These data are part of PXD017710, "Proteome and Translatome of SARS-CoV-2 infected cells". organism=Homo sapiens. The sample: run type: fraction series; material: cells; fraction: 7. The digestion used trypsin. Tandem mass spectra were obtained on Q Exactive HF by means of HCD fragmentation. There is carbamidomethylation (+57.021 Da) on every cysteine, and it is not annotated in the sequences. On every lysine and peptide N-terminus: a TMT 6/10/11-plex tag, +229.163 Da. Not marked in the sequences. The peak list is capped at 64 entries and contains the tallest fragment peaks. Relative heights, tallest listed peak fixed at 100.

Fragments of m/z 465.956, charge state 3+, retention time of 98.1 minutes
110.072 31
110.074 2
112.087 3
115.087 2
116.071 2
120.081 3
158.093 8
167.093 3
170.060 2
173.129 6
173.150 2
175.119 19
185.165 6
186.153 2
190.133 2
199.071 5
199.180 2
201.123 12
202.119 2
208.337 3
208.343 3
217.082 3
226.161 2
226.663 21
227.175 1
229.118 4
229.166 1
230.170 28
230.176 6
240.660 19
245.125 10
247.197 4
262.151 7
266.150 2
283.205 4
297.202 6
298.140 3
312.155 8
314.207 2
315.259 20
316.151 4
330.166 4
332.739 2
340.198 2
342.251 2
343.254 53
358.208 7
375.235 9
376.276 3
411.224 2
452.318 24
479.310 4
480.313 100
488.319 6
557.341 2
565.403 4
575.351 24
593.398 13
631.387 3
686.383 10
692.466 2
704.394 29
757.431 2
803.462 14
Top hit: LHLVESLLSR
Assignment confidence: firm, 99%
Mods: only the fixed ones; Matched intensity: 85%; Bond coverage: 9 of 9; Protein: Proteasome adapter and scaffold protein ECM29 (ECPAS, Q5VYK3); Residues the ladder does not order: none
Assignments: 480.31 [b2]; 343.25 [b1]; 110.07 [imm(H)]; 704.39 [y6]; 230.17 [cleaved tag]; 575.35 [y5]; 452.32 [a2]; 315.26 [a1]; 240.66 [b2++]; 175.12 [y1]; 803.46 [y7]; 593.40 [b3]; 201.12 [SL internal]; 245.13 [y2-NH3]; 686.38 [y6-H2O]; 375.24 [y3]; 312.16 [ESL-H2O internal]; 158.09 [y1-NH3]; 262.15 [y2]; 358.21 [y3-NH3]; 488.32 [y4]; 173.13 [SL-CO internal]; 297.20 [b3++]; 199.07 [ES-H2O internal]; 330.17 [ESL internal]; 229.12 [VE internal]; 565.40 [a3]; 316.15 [VES internal]; 112.09 [imm(R-NH3)]; 217.08 [ES internal]; 298.14 [VES-H2O internal]; 314.21 [SLL internal]; 199.18 [LL-CO internal]; 557.34 [y5-H2O]; 692.47 [b4]; 227.18 [LL internal]